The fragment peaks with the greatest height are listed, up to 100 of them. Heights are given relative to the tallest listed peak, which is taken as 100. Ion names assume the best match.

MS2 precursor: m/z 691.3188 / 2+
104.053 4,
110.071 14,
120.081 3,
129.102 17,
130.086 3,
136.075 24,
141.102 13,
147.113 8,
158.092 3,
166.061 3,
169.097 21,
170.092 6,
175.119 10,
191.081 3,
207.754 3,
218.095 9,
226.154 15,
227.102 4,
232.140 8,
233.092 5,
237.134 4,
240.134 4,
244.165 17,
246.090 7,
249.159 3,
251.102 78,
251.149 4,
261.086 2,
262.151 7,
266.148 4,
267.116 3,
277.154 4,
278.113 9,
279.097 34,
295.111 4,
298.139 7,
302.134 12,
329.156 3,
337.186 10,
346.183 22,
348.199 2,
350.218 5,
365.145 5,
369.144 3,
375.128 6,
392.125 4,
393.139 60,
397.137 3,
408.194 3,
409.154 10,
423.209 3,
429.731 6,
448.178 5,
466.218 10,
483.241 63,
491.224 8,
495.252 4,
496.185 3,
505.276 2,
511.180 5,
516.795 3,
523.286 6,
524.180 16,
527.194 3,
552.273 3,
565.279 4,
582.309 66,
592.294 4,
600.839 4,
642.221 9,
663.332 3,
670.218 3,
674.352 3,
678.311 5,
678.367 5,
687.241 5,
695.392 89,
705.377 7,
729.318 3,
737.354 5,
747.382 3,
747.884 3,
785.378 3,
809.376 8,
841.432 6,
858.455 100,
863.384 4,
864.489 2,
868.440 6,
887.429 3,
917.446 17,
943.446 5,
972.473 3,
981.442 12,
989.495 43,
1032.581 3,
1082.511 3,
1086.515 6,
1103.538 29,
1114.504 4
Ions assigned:
| m/z | ion |
|---|---|
| 175.119 | y1+ +R |
| 232.140 | y2+ +G |
| 346.183 | y3+ +N |
| 483.241 | y4+ +H |
| 582.309 | y5+ +V |
| 695.392 | y6+ +L |
| 348.199 | y6++ |
| 858.455 | y7+ +Y |
| 429.731 | y7++ |
| 989.495 | y8+ +M |
| 495.252 | y8++ |
| 1103.538 | y9+ +N |
| 552.273 | y9++ |
| 279.097 | b2+ +DY |
| 393.139 | b3+ +N |
| 524.180 | b4+ +M |
| 687.241 | b5+ +Y |
| 158.092 | y1-NH3+ |
| 329.156 | y3-NH3+ |
| 466.218 | y4-NH3+ |
| 565.279 | y5-NH3+ |
| 678.367 | y6-NH3+ |
| 841.432 | y7-NH3+ |
| 972.473 | y8-NH3+ |
| 1086.515 | y9-NH3+ |
| 261.086 | b2-H2O+ |
| 375.128 | b3-H2O+ |
| 670.218 | b5-NH3+ |
| 251.102 | a2+ |
| 365.145 | a3+ |
| 496.185 | a4+ |
| 218.095 | int. NM-CO |
| 237.134 | int. VH |
| 246.090 | int. NM |
| 249.159 | int. YL-CO |
| 267.116 | int. MY-CO |
| 277.154 | int. YL |
| 278.113 | int. YN |
| 295.111 | int. MY |
| 350.218 | int. LVH |
| 408.194 | int. MYL |
| 409.154 | int. YNM |
| 104.053 | imm. M |
| 110.071 | imm. H |
| 136.075 | imm. Y |
First choice: DYNMYLVHNGR, firm, 99%
PTMs: none; Elemental formula: C60H88N18O18S; Calculated monoisotopic mass: 1380.6245 Da; Bond coverage: 9 of 10; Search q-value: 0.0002; Species: Homo sapiens

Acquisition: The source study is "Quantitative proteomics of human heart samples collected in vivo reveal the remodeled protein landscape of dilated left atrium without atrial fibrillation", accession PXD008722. Sample source (organism): Homo sapiens. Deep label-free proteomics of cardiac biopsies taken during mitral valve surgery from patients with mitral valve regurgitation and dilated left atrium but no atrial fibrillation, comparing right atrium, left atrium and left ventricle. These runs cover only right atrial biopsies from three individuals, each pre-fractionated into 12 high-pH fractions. Conditions of this sample: material: right atrium biopsy; clinical group: mitral valve regurgitation; fraction: 3. Protease used: trypsin. Fragmentation: HCD; instrument: Q Exactive.